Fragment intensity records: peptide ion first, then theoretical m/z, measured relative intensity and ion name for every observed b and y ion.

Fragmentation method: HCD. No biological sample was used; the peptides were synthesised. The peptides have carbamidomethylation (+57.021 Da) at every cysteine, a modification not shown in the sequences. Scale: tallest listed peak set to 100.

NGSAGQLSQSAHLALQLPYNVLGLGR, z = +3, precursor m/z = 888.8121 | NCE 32
m/z:172.072; intensity:10; id:b2
m/z:175.119; intensity:4; id:y1
m/z:232.140; intensity:6; id:y2
m/z:259.104; intensity:9; id:b3
m/z:330.141; intensity:3; id:b4
m/z:387.162; intensity:3; id:b5
m/z:402.246; intensity:10; id:y4
m/z:494.782; intensity:10; id:y9^2
m/z:515.330; intensity:10; id:y5
m/z:614.398; intensity:6; id:y6
m/z:628.305; intensity:3; id:b7
m/z:661.826; intensity:2; id:b14^2
m/z:728.441; intensity:13; id:y7
m/z:891.505; intensity:7; id:y8
m/z:988.557; intensity:100; id:y9
m/z:1019.066; intensity:6; id:y19^2
m/z:1075.608; intensity:8; id:y20^2
m/z:1101.641; intensity:22; id:y10
m/z:1168.148; intensity:8; id:y22^2
m/z:1203.666; intensity:5; id:y23^2
m/z:1229.700; intensity:11; id:y11
m/z:1322.645; intensity:4; id:b14
m/z:1342.784; intensity:9; id:y12
m/z:1413.821; intensity:11; id:y13
m/z:1526.905; intensity:8; id:y14
m/z:1663.964; intensity:3; id:y15

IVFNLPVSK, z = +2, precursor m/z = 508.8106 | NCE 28
m/z:147.113; intensity:2; id:y1
m/z:213.160; intensity:30; id:b2
m/z:234.145; intensity:4; id:y2
m/z:360.228; intensity:1; id:b3
m/z:402.734; intensity:4; id:y7^2
m/z:430.266; intensity:27; id:y4
m/z:452.269; intensity:1; id:y8^2
m/z:474.271; intensity:2; id:b4
m/z:543.350; intensity:9; id:y5
m/z:657.393; intensity:15; id:y6
m/z:804.461; intensity:100; id:y7
m/z:903.530; intensity:14; id:y8

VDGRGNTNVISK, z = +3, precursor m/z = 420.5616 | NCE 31
m/z:147.113; intensity:25; id:y1
m/z:215.103; intensity:6; id:b2
m/z:234.145; intensity:56; id:y2
m/z:347.229; intensity:23; id:y3
m/z:407.694; intensity:8; id:b8^2
m/z:446.297; intensity:9; id:y4
m/z:513.770; intensity:2; id:b10^2
m/z:523.291; intensity:44; id:y10^2
m/z:560.340; intensity:4; id:y5
m/z:580.805; intensity:100; id:y11^2
m/z:599.290; intensity:5; id:b6
m/z:700.337; intensity:3; id:b7
m/z:814.380; intensity:42; id:b8

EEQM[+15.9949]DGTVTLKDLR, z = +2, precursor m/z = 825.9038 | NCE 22
m/z:175.119; intensity:5; id:y1
m/z:288.203; intensity:100; id:y2
m/z:403.230; intensity:14; id:y3
m/z:501.801; intensity:3; id:y9^2
m/z:531.325; intensity:10; id:y4
m/z:632.832; intensity:5; id:y11^2
m/z:644.409; intensity:3; id:y5
m/z:649.213; intensity:22; id:b5
m/z:696.861; intensity:43; id:y12^2
m/z:745.457; intensity:18; id:y6
m/z:761.383; intensity:10; id:y13^2
m/z:844.525; intensity:4; id:y7
m/z:906.351; intensity:4; id:b8
m/z:1002.594; intensity:46; id:y9
m/z:1117.621; intensity:11; id:y10
m/z:1264.657; intensity:7; id:y11
m/z:1363.605; intensity:49; id:b12

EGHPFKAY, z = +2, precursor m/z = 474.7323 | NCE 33
m/z:182.081; intensity:93; id:y1
m/z:187.071; intensity:2; id:b2
m/z:253.118; intensity:28; id:y2
m/z:313.171; intensity:5; id:y5^2
m/z:324.130; intensity:100; id:b3
m/z:348.677; intensity:2; id:b6^2
m/z:381.213; intensity:51; id:y3
m/z:381.700; intensity:27; id:y6^2
m/z:384.195; intensity:9; id:b7^2
m/z:410.211; intensity:6; id:y7^2
m/z:421.183; intensity:6; id:b4
m/z:528.282; intensity:15; id:y4
m/z:568.251; intensity:12; id:b5
m/z:625.334; intensity:86; id:y5
m/z:696.346; intensity:11; id:b6
m/z:762.393; intensity:1; id:y6
m/z:767.383; intensity:12; id:b7

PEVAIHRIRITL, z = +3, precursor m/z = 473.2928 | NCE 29
m/z:132.102; intensity:4; id:y1
m/z:227.103; intensity:18; id:b2
m/z:233.150; intensity:3; id:y2
m/z:326.171; intensity:2; id:b3
m/z:454.793; intensity:2; id:y7^2
m/z:511.335; intensity:3; id:y8^2
m/z:546.854; intensity:22; id:y9^2
m/z:596.388; intensity:85; id:y10^2
m/z:660.909; intensity:100; id:y11^2

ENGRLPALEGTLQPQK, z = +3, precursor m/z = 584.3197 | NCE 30
m/z:147.113; intensity:13; id:y1
m/z:244.093; intensity:2; id:b2
m/z:275.171; intensity:3; id:y2
m/z:369.698; intensity:8; id:b7^2
m/z:372.224; intensity:100; id:y3
m/z:426.240; intensity:9; id:b8^2
m/z:457.215; intensity:2; id:b4
m/z:490.762; intensity:10; id:b9^2
m/z:500.283; intensity:12; id:y4
m/z:519.272; intensity:3; id:b10^2
m/z:570.299; intensity:14; id:b5
m/z:591.330; intensity:3; id:y11^2
m/z:613.367; intensity:17; id:y5
m/z:714.414; intensity:13; id:y6
m/z:738.389; intensity:54; id:b7
m/z:754.433; intensity:16; id:y14^2
m/z:771.436; intensity:67; id:y7
m/z:851.473; intensity:33; id:b8
m/z:900.479; intensity:44; id:y8
m/z:1013.563; intensity:3; id:y9
m/z:1037.537; intensity:5; id:b10
m/z:1138.585; intensity:3; id:b11

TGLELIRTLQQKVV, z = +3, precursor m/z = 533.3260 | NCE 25
m/z:118.086; intensity:4; id:y1
m/z:159.076; intensity:22; id:b2
m/z:217.155; intensity:5; id:y2
m/z:272.160; intensity:16; id:b3
m/z:345.250; intensity:2; id:y3
m/z:392.240; intensity:2; id:b7^2
m/z:401.203; intensity:12; id:b4
m/z:442.764; intensity:2; id:b8^2
m/z:473.308; intensity:2; id:y4
m/z:486.303; intensity:13; id:y8^2
m/z:499.306; intensity:2; id:b9^2
m/z:514.287; intensity:5; id:b5
m/z:542.846; intensity:33; id:y9^2
m/z:563.335; intensity:1; id:b10^2
m/z:599.388; intensity:57; id:y10^2
m/z:601.367; intensity:6; id:y5
m/z:627.371; intensity:3; id:b6
m/z:663.909; intensity:100; id:y11^2
m/z:691.412; intensity:3; id:b12^2
m/z:720.451; intensity:50; id:y12^2
m/z:740.946; intensity:7; id:b13^2
m/z:748.962; intensity:45; id:y13^2
m/z:815.499; intensity:1; id:y7
m/z:884.520; intensity:2; id:b8
m/z:997.604; intensity:1; id:b9